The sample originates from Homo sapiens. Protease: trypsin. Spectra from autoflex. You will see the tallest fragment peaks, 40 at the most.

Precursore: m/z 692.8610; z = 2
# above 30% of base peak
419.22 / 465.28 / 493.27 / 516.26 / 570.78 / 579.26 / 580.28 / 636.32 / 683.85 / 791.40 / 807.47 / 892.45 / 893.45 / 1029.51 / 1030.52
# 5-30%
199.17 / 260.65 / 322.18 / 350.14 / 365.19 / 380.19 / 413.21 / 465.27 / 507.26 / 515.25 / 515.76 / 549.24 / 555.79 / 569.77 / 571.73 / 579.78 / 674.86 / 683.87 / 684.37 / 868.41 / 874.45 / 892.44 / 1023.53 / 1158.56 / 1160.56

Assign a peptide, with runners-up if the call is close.
1. ILEHTVLC[Carbamidomethyl]GSQK (confidence 99%)

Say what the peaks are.
y4: 419.22
y5: 579.26
y7: 791.40
y8: 892.45
y9: 1029.51
y9²⁺: 515.25
y10: 1158.56
y10²⁺: 579.78
y11²⁺: 636.32
b4: 493.27
b9: 1023.53
b10²⁺: 555.79
y8-H2O: 874.45
y10-H2O²⁺: 570.78
internal LEH: 380.19

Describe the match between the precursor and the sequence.
The error is -7.6 ppm, given a calculated m/z of 692.8663.

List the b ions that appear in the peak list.
b4, b9 and b10.